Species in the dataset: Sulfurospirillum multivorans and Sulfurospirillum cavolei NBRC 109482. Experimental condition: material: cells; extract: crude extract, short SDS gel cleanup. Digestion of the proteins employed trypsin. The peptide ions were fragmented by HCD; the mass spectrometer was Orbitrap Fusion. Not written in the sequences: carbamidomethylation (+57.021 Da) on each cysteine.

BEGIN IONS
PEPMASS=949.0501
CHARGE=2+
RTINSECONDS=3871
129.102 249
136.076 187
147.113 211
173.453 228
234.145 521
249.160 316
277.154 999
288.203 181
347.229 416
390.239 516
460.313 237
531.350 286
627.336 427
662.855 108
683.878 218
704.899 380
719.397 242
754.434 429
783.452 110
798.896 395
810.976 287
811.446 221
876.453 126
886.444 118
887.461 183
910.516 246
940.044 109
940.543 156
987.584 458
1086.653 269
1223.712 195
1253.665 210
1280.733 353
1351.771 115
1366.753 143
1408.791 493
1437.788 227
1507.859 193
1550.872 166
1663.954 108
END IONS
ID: LYIVGAGHVSQQIALLSK, probability 99%
Formula: C87H145N23O24; Calculated monoisotopic mass: 1896.0833 Da; Error: +1.2 ppm; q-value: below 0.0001; Source protein: Xanthine dehydrogenase accessory protein (SMUL_2094, A0AA86AMZ2); Protein's organism: Sulfurospirillum multivorans; Residues whose order the peaks leave open: L1-Y2, S10-Q12
Peak identities:
y1-18: 129.102
immonium Y: 136.076
y1: 147.113
y2: 234.145
a2: 249.160
b2: 277.154
y3: 347.229
b3: 390.239
y4: 460.313
y5: 531.350
b12^2+: 627.336
b13^2+: 683.878
y14^2+: 704.899
b14^2+: 719.397
y15^2+: 754.434
a8: 783.452
y16^2+: 810.976
b8: 811.446
b9: 910.516
prec-18^2+: 940.044
prec-17^2+: 940.543
y9: 987.584
y10: 1086.653
y11: 1223.712
b12: 1253.665
y12: 1280.733
y13: 1351.771
b13: 1366.753
y14: 1408.791
b14: 1437.788
y15: 1507.859
b15: 1550.872
b16: 1663.954